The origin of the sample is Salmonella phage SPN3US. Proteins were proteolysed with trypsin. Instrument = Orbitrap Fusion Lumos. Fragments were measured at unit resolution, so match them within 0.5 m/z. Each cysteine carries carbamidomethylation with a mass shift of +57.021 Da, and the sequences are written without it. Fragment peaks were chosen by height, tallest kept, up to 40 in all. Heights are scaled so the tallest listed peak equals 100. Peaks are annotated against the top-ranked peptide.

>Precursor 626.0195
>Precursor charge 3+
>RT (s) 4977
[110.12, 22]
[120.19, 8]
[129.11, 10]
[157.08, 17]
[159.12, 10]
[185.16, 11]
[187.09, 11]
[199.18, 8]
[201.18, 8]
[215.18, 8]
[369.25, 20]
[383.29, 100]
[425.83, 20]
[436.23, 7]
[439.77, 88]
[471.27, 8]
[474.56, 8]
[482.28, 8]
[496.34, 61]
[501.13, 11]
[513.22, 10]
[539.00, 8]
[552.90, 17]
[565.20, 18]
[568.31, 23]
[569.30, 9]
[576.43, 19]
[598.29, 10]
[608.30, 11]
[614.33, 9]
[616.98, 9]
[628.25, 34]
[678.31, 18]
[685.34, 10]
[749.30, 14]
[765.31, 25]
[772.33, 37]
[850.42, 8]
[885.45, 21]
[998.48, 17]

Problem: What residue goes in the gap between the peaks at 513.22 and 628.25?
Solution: The observed gap, 115.03, agrees with the residue mass of aspartate (D), 115.03.

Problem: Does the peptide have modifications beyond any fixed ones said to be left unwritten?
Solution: None to report.

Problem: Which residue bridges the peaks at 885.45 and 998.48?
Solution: The interval measures 113.03 and matches leucine or isoleucine (L/I), residue mass 113.08.

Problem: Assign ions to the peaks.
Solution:
| m/z | ion |
|---|---|
| 159.12 | y_3++ |
| 471.27 | y_5 |
| 568.31 | y_6 |
| 772.33 | y_8 |
| 885.45 | y_9 |
| 998.48 | y_10 |
| 513.22 | b_5 |
| 628.25 | b_6 |
| 765.31 | b_7 |
| 383.29 | b_7++ |
| 439.77 | b_8++ |
| 496.34 | b_9++ |
| 552.90 | b_10++ |
| 187.09 | y_2-NH3 |
| 608.30 | y_7-NH3 |
| 129.11 | a_1 |
| 850.42 | a_8 |
| 110.12 | immonium H |
| 120.19 | immonium F |
| 569.30 | y_6 iso1 |

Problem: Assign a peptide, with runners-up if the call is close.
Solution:
#1 RGDALDHLLIFGPPGLGK [very strong]